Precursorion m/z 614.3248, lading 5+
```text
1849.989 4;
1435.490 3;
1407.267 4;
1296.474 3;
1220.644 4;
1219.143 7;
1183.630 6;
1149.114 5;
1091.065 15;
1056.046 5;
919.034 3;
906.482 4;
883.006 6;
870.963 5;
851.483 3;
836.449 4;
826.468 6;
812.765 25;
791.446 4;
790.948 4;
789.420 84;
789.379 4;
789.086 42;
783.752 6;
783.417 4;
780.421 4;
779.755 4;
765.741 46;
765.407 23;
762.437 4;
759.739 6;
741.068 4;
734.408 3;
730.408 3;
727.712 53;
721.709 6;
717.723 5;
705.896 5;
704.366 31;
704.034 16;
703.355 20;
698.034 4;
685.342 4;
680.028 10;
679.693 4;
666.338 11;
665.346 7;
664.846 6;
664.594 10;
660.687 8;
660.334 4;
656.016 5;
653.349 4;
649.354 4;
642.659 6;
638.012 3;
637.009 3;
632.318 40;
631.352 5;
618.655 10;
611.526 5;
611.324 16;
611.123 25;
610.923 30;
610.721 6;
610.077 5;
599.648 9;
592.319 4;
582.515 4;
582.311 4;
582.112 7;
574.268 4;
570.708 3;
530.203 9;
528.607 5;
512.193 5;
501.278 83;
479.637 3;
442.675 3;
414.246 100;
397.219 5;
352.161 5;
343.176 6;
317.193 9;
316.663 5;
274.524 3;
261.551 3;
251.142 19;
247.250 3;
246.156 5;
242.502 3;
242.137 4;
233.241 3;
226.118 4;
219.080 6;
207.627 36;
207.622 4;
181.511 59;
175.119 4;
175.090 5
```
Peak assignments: {"175.119": "y1 +R", "246.156": "y2 +A", "317.193": "y3 +A", "414.246": "y4 +P", "207.627": "y4^2+", "501.278": "y5 +S", "251.142": "y5^2+", "632.318": "y6 +M", "316.663": "y6^2+", "703.355": "y7 +A", "530.203": "b6", "574.268": "b13^2+", "642.659": "b20^3+", "666.338": "b21^3+ +A", "704.034": "b22^3+ +L", "1091.065": "b23^2+ +A", "727.712": "b23^3+", "765.407": "b24^3+ +L", "789.086": "b25^3+ +A", "812.765": "b26^3+ +A", "397.219": "y4-NH3", "242.137": "y5-H2O^2+", "685.342": "y7-H2O", "343.176": "y7-H2O^2+", "352.161": "b5-H2O", "512.193": "b6-H2O", "610.721": "parent-H2O^5+", "610.923": "parent-NH3^5+", "219.080": "int(MS)", "226.118": "int(GPA)", "611.123": "parent-NH3^5+ M+1", "611.324": "parent-NH3^5+ M+2", "611.526": "parent-NH3^5+ M+3", "704.366": "b22^3+ M+1", "765.741": "b24^3+ M+1", "789.420": "b25^3+ M+1"}
Ranked matches:
  GSGPAC[+57.0215]GLAPAAHLTVNTHLALALAAMSPAAR: 0.90
Theoretical neutral mass: 3066.5855 Da
Precursor error: +0.7 ppm
Bonds covered: 14 of 31
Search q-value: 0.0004
Source protein: DAAF9 N-terminal domain-containing protein (CHLRE_11g467556v5, A0A2K3D7A4)
Measured neutral mass: 3066.588 Da
Order not shown by the fragments: G1-C6, G7-H13, L14-L20

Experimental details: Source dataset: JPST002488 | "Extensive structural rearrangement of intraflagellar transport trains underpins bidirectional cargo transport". This one is from Chlamydomonas reinhardtii. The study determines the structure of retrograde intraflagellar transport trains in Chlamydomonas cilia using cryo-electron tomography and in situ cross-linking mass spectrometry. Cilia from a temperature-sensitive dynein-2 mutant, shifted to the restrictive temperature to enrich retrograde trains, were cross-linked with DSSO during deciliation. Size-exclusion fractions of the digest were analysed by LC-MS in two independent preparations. Sample conditions: strain: CC-4422 (dhc1b-3, mt+); genotype: dhc1b-3 temperature-sensitive dynein-2 heavy chain mutant; material: cilia; treatment: 34 °C for 10 hours, in situ DSSO cross-linking; medium: Tris-acetate-phosphate (TAP); extract: DSSO cross-linked peptides, size exclusion chromatography fraction; fraction: SEC A4. Protease used: trypsin. Spectrometer: Orbitrap Eclipse.